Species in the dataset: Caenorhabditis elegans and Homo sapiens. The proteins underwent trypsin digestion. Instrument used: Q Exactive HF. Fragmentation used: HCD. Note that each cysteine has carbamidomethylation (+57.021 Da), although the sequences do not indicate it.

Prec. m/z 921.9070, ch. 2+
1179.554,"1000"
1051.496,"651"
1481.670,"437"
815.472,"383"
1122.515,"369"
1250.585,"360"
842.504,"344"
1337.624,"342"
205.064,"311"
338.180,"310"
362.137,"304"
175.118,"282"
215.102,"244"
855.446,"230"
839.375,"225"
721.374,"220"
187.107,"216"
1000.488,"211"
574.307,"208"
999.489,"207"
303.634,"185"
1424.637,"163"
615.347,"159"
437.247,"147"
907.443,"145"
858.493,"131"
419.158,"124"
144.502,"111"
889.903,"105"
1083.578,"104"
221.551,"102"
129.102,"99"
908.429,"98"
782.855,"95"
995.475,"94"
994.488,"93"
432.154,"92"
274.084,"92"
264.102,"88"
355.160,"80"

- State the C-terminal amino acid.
  R (arginine).

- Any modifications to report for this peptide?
  Yes, the following: oxidation on M3.

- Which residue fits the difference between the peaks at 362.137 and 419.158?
  The distance between the peaks is 57.021, which fits the residue mass of glycine (G), 57.021.

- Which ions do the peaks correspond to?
  175.118 [y1+], 338.180 [y2+], 437.247 [y3+], 574.307 [y4+], 721.374 [y5+], 907.443 [y7+], 1051.496 [y9+], 1122.515 [y10+], 1179.554 [y11+], 1250.585 [y12+], 1337.624 [y13+], 1424.637 [y14+], 1481.670 [y15+], 215.102 [b2+], 362.137 [b3+], 419.158 [b4+], 355.160 [b4-CH4SO+], 187.107 [a2+], 889.903 [parent-CH4SO++], 205.064 [internal M(ox)G]

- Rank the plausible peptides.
  1. DVM(ox)GSSAGAGSGEFHVYR (confidence 0.99)

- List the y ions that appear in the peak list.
  y1, y2, y3, y4, y5, y7, y9, y10, y11, y12, y13, y14 and y15.

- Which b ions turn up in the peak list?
  b2, b3 and b4.

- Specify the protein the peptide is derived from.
  PRKR-interacting protein 1 (PRKRIP1, Q9H875, Homo sapiens), residues 66 to 83.